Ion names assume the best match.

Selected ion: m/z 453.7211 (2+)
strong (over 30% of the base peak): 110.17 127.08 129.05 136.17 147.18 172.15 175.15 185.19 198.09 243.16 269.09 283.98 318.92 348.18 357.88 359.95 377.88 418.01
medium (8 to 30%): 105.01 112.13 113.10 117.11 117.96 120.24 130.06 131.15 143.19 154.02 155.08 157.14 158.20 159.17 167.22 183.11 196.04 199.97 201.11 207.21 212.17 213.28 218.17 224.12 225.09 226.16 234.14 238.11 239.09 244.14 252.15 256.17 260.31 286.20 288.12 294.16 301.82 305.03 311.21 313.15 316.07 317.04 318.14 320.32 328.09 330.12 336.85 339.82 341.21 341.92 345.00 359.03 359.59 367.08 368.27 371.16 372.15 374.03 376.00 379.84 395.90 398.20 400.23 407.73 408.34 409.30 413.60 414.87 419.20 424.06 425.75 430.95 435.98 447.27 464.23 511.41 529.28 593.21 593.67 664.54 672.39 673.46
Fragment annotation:
  147.18 y1 +K
  218.17 y2 +A
  464.23 y4 +M[+15.9949]V
  593.21 y5 +E
  172.15 b2 +GN
  243.16 b3 +A
  154.02 b2-H2O
  225.09 b3-H2O
  226.16 b3-NH3
Possible sequences:
- GNAAEM[+15.9949]VAK | near certain
Mods: oxidation on M6 | Theoretical neutral mass: 905.4277 Da | Error: -0.0 ppm | Explained intensity: 14% | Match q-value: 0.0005 | Protein: Protein sly1 homolog (410849, A0A7M7H2G3) | Position in protein: 204-212 | Species: Apis mellifera | Stretches of unproven order: G1-N2, M6-V7

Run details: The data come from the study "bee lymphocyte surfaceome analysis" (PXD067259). The biological source of the sample is Apis mellifera. The sample: material: hemocytes; extract: cell-surface tryptic shaving peptides. The digestion used trypsin. Fragmentation: HCD; instrument: Orbitrap Exploris 240. The fragment scans are low resolution (about ±0.5 m/z).